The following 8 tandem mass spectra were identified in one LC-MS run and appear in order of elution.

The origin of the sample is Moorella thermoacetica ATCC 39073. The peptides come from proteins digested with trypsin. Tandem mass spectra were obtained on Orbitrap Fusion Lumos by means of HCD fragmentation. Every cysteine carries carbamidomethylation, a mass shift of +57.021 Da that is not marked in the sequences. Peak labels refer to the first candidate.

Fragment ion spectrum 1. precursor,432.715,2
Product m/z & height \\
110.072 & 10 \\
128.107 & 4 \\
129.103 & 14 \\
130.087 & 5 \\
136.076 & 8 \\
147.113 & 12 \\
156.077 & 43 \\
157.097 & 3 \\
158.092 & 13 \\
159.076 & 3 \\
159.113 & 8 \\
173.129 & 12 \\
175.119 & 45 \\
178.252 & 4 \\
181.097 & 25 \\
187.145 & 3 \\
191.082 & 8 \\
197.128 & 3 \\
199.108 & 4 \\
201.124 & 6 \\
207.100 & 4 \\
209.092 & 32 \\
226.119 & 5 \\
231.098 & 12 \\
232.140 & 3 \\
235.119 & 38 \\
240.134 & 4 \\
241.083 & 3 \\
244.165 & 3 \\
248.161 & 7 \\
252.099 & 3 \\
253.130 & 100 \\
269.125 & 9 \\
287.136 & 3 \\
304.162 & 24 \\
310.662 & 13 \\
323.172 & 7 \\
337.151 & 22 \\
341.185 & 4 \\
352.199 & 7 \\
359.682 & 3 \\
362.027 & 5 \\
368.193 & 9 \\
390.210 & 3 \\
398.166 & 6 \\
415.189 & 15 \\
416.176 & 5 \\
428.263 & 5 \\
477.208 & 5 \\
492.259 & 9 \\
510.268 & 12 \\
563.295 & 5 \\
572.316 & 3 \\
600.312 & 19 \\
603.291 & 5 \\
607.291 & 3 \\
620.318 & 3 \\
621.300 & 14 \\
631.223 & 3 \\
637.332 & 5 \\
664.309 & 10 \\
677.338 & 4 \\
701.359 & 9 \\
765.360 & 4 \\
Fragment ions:
* 175.119 = y1
* 492.259 = y4
* 607.291 = y5
* 664.309 = y6
* 765.360 = y7
* 201.124 = b2
* 158.092 = y1-NH3
* 428.263 = y4-CH4SO
* 600.312 = y6-CH4SO
* 701.359 = y7-CH4SO
* 240.134 = b3-H2O
* 173.129 = a2
Leading candidate: VTGDGLM(+15.99)R - fairly high, 90%

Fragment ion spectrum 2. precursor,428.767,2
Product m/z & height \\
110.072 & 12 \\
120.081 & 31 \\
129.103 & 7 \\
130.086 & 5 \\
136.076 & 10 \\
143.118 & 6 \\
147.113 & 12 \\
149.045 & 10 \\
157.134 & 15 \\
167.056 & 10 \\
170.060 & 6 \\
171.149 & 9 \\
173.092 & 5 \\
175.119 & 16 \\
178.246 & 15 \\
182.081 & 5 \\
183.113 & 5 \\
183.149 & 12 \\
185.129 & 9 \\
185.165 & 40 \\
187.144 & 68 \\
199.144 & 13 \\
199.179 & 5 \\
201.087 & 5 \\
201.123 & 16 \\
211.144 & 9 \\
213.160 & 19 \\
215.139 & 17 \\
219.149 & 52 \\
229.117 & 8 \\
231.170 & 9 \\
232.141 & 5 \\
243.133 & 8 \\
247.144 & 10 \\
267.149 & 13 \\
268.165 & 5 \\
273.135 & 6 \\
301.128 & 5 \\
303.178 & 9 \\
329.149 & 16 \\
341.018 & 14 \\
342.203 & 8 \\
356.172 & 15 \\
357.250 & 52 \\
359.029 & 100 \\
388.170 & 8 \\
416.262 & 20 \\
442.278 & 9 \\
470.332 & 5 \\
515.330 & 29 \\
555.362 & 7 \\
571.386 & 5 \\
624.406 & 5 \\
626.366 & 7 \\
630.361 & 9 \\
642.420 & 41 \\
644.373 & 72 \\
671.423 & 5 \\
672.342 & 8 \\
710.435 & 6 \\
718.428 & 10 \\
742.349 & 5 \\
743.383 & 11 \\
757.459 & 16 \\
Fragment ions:
* 175.119 = y1
* 232.141 = y2
* 303.178 = y3
* 416.262 = y4
* 515.330 = y5
* 644.373 = y6
* 757.459 = y7
* 213.160 = b2
* 342.203 = b3
* 626.366 = y6-H2O
* 185.165 = a2
Leading candidate: VLEVLAGR - high, 99%

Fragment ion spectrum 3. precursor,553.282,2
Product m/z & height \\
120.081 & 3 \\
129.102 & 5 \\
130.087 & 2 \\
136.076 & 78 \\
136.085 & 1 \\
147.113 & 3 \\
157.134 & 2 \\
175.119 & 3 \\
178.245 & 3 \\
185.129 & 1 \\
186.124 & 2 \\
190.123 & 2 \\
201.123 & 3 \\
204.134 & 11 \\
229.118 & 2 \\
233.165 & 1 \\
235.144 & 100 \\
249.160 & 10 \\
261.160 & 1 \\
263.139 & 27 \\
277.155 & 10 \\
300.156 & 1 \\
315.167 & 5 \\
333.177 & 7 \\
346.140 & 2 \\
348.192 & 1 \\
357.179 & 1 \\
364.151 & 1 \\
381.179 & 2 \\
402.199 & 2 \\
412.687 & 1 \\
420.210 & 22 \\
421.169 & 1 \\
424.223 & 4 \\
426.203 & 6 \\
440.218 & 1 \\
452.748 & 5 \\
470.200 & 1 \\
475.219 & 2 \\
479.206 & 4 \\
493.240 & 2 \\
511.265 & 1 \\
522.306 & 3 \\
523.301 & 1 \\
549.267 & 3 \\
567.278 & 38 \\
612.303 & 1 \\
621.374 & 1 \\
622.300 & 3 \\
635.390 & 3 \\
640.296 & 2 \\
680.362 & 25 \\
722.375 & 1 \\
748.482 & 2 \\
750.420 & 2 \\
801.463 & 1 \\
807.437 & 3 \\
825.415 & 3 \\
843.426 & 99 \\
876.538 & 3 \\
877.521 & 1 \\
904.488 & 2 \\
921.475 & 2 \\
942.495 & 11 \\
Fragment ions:
* 147.113 = y1
* 204.134 = y2
* 333.177 = y3
* 420.210 = y4
* 567.278 = y5
* 680.362 = y6
* 843.426 = y7
* 942.495 = y8
* 263.139 = b2
* 426.203 = b3
* 129.102 = y1-H2O
* 130.087 = y1-NH3
* 186.124 = y2-H2O
* 315.167 = y3-H2O
* 402.199 = y4-H2O
* 549.267 = y5-H2O
* 825.415 = y7-H2O
* 235.144 = a2
* 233.165 = internal LF-CO
* 249.160 = internal YL-CO
* 261.160 = internal LF
* 277.155 = internal YL
* 346.140 = internal FSE-H2O
* 348.192 = internal LFS
* 364.151 = internal FSE
* 421.169 = internal FSEG
* 424.223 = internal YLF
* 120.081 = Imm-F
* 136.076 = Imm-Y
Leading candidate: YVYLFSEGK - high, 99%

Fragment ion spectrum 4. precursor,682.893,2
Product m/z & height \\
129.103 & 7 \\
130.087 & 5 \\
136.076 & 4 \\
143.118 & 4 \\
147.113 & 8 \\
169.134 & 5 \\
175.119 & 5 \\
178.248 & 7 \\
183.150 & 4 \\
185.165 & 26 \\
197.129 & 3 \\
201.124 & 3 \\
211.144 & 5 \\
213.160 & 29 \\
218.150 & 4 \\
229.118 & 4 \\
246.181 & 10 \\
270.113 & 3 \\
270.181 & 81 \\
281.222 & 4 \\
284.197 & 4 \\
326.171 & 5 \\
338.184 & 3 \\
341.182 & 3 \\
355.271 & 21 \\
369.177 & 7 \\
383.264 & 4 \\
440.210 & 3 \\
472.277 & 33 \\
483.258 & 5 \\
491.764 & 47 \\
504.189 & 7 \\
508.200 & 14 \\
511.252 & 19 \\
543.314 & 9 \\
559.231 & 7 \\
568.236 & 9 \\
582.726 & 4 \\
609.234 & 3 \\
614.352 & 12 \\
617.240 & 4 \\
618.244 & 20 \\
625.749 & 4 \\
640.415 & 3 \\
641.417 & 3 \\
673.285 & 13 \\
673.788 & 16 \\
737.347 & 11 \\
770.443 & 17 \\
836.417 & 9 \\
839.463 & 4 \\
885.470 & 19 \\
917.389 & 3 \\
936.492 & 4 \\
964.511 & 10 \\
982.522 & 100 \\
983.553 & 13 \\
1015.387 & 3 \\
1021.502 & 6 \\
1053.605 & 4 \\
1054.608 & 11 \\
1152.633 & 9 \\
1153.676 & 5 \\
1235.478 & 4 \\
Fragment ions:
* 147.113 = y1
* 246.181 = y2
* 472.277 = y4
* 543.314 = y5
* 614.352 = y6
* 770.443 = y8
* 885.470 = y9
* 982.522 = y10
* 491.764 = y10++
* 1152.633 = y12
* 213.160 = b2
* 270.181 = b3
* 383.264 = b4
* 129.103 = y1-H2O
* 130.087 = y1-NH3
* 964.511 = y10-H2O
* 185.165 = a2
* 355.271 = a4
* 183.150 = internal LP-CO
* 201.124 = internal EV-CO
* 211.144 = internal LP
* 229.118 = internal EV
* 284.197 = internal LGL
* 326.171 = internal LPD
* 369.177 = internal PDGV
* 511.252 = internal PDGVAA
Leading candidate: VLGLPDGVAAPEVK - high, 99%

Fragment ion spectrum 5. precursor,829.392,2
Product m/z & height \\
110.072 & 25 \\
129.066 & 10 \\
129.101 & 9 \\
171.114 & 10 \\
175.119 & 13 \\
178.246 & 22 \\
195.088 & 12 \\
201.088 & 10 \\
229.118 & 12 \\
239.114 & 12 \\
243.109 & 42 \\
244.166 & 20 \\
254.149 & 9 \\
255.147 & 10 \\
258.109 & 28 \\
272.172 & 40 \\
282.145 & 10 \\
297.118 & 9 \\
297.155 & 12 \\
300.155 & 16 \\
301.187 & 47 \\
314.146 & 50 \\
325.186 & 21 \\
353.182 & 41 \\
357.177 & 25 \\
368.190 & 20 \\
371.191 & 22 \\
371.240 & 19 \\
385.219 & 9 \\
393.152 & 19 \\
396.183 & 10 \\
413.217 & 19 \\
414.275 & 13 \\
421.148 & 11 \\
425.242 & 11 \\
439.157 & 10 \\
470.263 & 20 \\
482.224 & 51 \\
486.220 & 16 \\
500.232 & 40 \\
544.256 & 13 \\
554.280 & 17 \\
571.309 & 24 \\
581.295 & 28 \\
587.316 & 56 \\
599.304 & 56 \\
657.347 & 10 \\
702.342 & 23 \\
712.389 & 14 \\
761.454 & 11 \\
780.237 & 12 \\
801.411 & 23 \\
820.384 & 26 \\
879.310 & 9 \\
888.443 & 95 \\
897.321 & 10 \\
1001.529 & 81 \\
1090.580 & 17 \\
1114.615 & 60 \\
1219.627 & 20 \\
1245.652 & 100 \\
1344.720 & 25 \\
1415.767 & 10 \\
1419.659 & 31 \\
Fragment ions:
* 244.166 = y2
* 301.187 = y3
* 414.275 = y4
* 761.454 = y7
* 1090.580 = y10
* 1219.627 = y11
* 439.157 = b4
* 897.321 = b8
* 129.101 = y1-H2O
* 421.148 = b4-H2O
* 780.237 = b7-H2O
* 879.310 = b8-H2O
* 820.384 = precursor-H2O++
* 110.072 = Imm-H
Leading candidate: EDGHEDDVFSLIGPK - fairly high, 90%
Likely co-fragmented peptide: GGQAVMLISVDSEVPR (2+), giving y1 175.119, b3 243.109, y2 272.172, b4 314.146, y3 371.240, b5 413.217, b6 544.256, y5 587.316, y6 702.342, y7 801.411, y8 888.443, y9 1001.529, y10 1114.615, y11 1245.652, y12 1344.720

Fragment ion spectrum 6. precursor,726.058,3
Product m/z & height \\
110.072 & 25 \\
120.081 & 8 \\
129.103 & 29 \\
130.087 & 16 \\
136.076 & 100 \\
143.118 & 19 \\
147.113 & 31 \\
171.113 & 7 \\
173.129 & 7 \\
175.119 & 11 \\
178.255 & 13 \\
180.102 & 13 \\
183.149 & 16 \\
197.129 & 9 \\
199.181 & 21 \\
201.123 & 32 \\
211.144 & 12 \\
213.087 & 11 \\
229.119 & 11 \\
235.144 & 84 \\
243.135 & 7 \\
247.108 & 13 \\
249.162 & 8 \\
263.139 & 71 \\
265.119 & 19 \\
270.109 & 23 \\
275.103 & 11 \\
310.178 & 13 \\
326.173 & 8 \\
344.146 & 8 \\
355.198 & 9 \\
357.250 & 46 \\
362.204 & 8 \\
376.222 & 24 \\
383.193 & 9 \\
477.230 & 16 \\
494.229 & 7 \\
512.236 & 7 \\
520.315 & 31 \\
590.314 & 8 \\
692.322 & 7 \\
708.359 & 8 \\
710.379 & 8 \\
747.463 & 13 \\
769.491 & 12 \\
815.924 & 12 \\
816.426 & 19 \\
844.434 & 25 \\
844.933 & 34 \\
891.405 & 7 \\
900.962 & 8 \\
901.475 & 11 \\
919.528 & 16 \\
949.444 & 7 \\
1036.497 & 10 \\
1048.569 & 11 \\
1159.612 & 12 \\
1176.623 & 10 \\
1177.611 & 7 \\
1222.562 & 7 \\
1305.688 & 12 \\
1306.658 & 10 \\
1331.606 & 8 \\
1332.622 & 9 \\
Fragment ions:
* 147.113 = y1
* 357.250 = y3
* 520.315 = y4
* 919.528 = y8
* 1048.569 = y9
* 1176.623 = y10
* 1305.688 = y11
* 815.924 = y14++
* 844.434 = y15++
* 900.962 = y16++
* 263.139 = b2
* 376.222 = b3
* 129.103 = y1-H2O
* 130.087 = y1-NH3
* 1159.612 = y10-NH3
* 235.144 = a2
* 143.118 = internal IG-CO
* 171.113 = internal IG
* 183.149 = internal PL-CO
* 211.144 = internal PL
* 213.087 = internal PD
* 243.135 = internal LE
* 270.109 = internal GPD
* 326.173 = internal PDL
* 383.193 = internal IGPD
* 136.076 = Imm-Y
* 816.426 = y14++ iso1
* 844.933 = y15++ iso1
Leading candidate: YVIIGPDLEQEGDKVYPLK - high, 99%
Likely co-fragmented peptide: DLDASDMLIDGASK (2+), giving b2 229.119, b3 344.146, y4 362.204, y5 477.230, y6 590.314, y10 1036.497, y12 1222.562

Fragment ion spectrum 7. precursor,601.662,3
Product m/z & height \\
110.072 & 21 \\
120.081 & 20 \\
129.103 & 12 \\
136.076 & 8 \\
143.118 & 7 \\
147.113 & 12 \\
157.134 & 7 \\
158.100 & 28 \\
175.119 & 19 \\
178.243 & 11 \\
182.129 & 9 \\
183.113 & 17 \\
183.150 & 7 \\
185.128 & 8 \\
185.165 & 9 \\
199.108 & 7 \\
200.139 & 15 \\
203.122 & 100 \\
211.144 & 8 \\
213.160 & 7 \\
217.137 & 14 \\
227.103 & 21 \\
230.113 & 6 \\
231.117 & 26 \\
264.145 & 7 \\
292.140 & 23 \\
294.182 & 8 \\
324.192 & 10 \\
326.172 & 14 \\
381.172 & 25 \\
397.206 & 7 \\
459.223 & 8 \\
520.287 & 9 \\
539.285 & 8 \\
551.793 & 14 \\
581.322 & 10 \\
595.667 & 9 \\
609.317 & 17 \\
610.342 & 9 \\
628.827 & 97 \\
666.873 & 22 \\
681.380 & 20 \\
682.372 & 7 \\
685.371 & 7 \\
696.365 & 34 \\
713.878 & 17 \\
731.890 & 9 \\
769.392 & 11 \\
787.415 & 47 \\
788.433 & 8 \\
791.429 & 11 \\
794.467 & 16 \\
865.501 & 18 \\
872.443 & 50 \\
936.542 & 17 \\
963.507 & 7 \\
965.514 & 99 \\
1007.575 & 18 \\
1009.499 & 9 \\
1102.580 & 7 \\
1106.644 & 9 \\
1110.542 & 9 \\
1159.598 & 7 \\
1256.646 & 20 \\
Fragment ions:
* 175.119 = y1
* 872.443 = y6
* 1009.499 = y7
* 1110.542 = y8
* 696.365 = y11++
* 731.890 = y12++
* 788.433 = y13++
* 794.467 = b8
* 324.192 = b3-NH3
* 200.139 = a2
* 595.667 = precursor-H2O+++
* 110.072 = Imm-H
Leading candidate: QVLAPLATHPWEWVR - high, 99%

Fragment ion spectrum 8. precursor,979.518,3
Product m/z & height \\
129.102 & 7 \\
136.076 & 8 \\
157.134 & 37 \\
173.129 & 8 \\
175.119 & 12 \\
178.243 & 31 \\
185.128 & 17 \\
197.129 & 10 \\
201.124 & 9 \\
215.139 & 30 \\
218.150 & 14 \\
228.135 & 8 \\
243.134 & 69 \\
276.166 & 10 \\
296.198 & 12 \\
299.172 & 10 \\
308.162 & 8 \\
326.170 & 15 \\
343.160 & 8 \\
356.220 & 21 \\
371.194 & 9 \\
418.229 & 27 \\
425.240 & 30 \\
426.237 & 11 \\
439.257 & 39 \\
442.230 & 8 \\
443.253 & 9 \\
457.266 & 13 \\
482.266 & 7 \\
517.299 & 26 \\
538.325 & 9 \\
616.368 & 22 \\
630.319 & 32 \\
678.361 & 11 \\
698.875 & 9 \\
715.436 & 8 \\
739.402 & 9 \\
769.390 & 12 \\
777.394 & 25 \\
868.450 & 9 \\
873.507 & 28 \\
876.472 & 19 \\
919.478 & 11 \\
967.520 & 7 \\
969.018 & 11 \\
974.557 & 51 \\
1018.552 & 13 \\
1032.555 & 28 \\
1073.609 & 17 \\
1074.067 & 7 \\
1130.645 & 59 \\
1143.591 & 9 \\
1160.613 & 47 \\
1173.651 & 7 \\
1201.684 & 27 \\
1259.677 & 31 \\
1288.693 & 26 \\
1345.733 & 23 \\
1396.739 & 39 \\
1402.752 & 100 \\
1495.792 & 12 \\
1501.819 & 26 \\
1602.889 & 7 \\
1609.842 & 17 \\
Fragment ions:
* 175.119 = y1
* 276.166 = y2
* 630.319 = y5
* 777.394 = y6
* 876.472 = y7
* 1032.555 = y9
* 1160.613 = y10
* 1259.677 = y11
* 1396.739 = y12
* 698.875 = y12++
* 1495.792 = y13
* 1609.842 = y14
* 919.478 = y16++
* 969.018 = y17++
* 1018.552 = y18++
* 185.128 = b2
* 371.194 = b4
* 1143.591 = y10-NH3
* 739.402 = y13-H2O++
* 1074.067 = y19-NH3++
* 157.134 = a2
* 299.172 = internal GLQ
* 343.160 = internal EVN
* 442.230 = internal VEVN
Leading candidate: AIEGMTGLQVVEVNVHVQGVVFPQETR - high, 99%
Likely co-fragmented peptide: IELTVGGSAGVTGTVVVAEAK (2+), giving y2 218.150, b2 243.134, b3 356.220, y4 418.229, b4 457.266, y5 517.299, y6 616.368, y7 715.436, y9 873.507, y10 974.557, y12 1130.645, y13 1201.684, y15 1345.733, y16 1402.752, y17 1501.819